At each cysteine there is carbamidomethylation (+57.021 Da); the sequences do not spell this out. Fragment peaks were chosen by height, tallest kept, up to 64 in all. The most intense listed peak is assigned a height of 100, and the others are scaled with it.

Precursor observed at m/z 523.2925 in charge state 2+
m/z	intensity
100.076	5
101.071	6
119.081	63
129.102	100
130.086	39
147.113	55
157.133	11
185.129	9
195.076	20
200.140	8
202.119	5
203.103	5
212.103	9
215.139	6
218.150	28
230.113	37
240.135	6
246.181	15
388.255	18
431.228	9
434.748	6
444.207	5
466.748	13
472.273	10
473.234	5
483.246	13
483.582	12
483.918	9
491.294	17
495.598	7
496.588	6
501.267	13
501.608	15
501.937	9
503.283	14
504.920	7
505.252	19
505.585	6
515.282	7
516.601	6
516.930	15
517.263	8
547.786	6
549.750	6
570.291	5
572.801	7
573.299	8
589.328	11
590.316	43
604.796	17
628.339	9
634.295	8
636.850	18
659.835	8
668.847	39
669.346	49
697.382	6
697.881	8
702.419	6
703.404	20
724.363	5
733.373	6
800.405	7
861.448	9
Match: LANM[Oxidation]KPEVK - confident
Mods: oxidation on M4
Chemical formula: C45H80N12O14S
Error: +6.4 ppm
Backbone bonds with an ion: 5 of 8
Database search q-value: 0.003
Species: Bacteroides intestinalis
Cleavage: one end was not made by the enzyme
Residues the ladder does not order: N3-K5, P6-E7
Peak annotations:
- y1-18, 129.102
- y1, 147.113
- y1-17, 130.086
- y2, 246.181
- y8^2+, 466.748
- a2, 157.133
- y4, 472.273
- y7^2+, 431.228
- b2, 185.129
- y7, 861.448
- b7, 800.405
- y8-64^2+, 434.748

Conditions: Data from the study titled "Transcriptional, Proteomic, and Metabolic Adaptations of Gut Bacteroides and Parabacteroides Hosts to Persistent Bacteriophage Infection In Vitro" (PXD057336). The proteins were cleaved with trypsin. Instrument: Orbitrap Exploris 480 (fragmentation by HCD).